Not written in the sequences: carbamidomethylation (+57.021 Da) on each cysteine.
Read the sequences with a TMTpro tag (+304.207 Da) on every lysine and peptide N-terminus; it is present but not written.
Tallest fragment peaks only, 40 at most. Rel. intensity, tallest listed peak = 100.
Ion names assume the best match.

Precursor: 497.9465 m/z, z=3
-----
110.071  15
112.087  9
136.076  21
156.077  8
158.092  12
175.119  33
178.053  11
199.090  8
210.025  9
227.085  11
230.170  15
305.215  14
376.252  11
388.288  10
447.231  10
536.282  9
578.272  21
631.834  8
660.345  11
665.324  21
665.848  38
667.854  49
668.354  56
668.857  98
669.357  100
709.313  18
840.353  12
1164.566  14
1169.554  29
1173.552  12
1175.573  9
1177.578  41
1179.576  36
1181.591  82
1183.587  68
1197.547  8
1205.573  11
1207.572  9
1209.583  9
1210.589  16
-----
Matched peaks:
- 175.119: y1
- 376.252: b1
- 536.282: b2
- 665.324: b3
- 158.092: y1-NH3
- 112.087: imm R-NH3
- 136.076: imm Y
- 305.215: whole tag
Suggested sequence: ACEYKGR (0.90)
Calculated monoisotopic mass: 1490.8161 Da
Share of listed intensity explained: 13%
Neutral mass: 1490.818 Da
Order taken from the database: Y4-G6

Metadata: Organisms in this study: Acyrthosiphon pisum and Mus musculus. Conditions of this sample: material: tissue membrane protein fraction (pooled TMT mix of six tissues); tmt channels: kidney, heart, brain, liver, brown adipose tissue, white adipose tissue (2 replicates each), tissue mixture; extract: SDC-ACE enriched de-palmitoylated peptides; method: TMTpro labelling, high pH RP fractionation, Orbitrap Exploris 480, HCD; fraction: high pH fraction 05. Proteolytic enzyme: trypsin. Fragmentation method: HCD.